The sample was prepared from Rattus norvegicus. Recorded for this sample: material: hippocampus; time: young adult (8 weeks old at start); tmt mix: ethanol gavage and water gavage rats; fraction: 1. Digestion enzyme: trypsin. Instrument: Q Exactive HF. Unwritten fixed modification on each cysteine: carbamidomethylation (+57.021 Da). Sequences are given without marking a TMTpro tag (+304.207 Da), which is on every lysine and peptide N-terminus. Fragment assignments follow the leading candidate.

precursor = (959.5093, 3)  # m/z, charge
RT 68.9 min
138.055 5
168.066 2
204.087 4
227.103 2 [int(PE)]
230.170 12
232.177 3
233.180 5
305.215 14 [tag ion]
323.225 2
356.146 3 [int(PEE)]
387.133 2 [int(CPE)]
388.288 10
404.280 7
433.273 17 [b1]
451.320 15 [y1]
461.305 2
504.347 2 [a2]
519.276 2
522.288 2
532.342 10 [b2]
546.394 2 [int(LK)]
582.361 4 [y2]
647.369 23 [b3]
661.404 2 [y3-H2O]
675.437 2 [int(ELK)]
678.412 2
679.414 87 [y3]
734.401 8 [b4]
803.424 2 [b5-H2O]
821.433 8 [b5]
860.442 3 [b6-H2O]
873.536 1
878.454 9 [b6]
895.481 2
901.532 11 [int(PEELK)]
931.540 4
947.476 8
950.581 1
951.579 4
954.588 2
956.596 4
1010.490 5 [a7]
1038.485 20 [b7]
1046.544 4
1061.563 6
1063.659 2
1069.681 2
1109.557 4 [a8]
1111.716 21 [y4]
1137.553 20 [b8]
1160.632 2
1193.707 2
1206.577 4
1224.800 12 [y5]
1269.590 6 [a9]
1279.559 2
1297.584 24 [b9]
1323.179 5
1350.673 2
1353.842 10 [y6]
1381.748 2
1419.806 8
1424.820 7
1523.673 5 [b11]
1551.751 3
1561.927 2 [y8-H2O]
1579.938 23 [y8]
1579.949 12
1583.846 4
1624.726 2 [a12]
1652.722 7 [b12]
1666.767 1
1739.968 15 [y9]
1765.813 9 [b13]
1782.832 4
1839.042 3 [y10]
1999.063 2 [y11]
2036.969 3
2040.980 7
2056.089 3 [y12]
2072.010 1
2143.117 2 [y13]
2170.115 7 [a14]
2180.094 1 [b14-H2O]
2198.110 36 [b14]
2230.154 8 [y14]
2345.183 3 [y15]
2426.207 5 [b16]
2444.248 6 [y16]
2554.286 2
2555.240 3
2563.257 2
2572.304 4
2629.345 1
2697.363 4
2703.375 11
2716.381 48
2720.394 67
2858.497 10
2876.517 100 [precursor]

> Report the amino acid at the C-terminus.
That is lysine (K).

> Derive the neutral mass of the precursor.
2875.506 Da, which is the difference m/z − 1.00728 multiplied by 3.

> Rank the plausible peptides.
QVDSSGCVCPEELKPMK
ID confidence: confident, 99%
Other candidates: none

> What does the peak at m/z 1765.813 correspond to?
Ion: b13. m/z: 1765.813. Corresponds to the first 13 residues (QVDSSGCVCPEEL), charge 1+.

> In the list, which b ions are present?
b1, b2, b3, b4, b5, b6, b7, b8, b9, b11, b12, b13, b14 and b16.

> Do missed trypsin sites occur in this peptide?
None.